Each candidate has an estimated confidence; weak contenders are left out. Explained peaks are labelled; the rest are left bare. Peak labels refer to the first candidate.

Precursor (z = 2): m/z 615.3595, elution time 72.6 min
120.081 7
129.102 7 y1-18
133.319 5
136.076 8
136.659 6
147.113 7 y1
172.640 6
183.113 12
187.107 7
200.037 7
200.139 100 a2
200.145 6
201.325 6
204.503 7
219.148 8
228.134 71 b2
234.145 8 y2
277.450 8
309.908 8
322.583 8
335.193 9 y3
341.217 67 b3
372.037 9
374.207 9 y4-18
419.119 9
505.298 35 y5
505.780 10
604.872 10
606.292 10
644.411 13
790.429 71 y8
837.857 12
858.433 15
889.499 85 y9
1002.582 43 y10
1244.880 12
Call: NLLVGLDIGTSK
P(correct): 99%
Mods: none | Chemical formula: C54H96N14O18 | Theoretical neutral mass: 1228.7027 Da | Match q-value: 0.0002 | Species: Candidatus Thiodictyon | Order not shown by the fragments: N1-L2, G5-D7, I8-G9

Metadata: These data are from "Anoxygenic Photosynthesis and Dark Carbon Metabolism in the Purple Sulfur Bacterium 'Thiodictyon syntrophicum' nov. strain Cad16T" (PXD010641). In terms of species, the sample is from Candidatus Thiodictyon syntrophicum str. Cad16. Protein cleavage by trypsin. Measured on Q Exactive (HCD).